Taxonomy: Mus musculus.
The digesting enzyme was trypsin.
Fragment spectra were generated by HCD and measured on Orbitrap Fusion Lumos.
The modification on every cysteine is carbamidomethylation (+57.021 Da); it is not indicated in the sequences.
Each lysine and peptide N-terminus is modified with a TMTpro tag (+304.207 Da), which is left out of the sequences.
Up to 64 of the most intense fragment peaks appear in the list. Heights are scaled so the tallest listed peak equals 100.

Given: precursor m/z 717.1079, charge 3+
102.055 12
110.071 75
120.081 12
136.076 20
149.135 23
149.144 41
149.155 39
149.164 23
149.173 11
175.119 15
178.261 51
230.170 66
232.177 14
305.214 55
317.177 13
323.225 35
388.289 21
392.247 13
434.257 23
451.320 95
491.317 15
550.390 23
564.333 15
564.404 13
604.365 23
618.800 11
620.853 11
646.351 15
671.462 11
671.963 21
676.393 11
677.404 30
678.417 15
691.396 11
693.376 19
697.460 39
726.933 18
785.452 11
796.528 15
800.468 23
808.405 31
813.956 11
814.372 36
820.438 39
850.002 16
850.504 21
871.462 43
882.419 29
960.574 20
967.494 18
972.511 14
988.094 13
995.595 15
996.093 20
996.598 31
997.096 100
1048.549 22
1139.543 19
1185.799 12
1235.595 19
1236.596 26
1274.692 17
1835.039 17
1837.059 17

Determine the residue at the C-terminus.
That is lysine (K).

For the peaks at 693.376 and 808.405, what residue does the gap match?
It works out to 115.029, which fits aspartate (D) (residue mass 115.027).

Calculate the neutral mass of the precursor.
The expression (m/z − 1.00728) × 3 evaluates to 2148.302 Da.

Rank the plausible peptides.
  SVSDDKLVFVK: very strong

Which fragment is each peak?
y1 = 451.320 | y2 = 550.390 | y3 = 697.460 | y4 = 796.528 | y6^2 = 671.462 | b1 = 392.247 | b2 = 491.317 | b4 = 693.376 | b5 = 808.405 | b6^2 = 620.853 | b7^2 = 677.404 | b8^2 = 726.933 | b9^2 = 800.468 | b10^2 = 850.002 | imm. F = 120.081 | tag ion = 305.214 | b10^2 13C = 850.504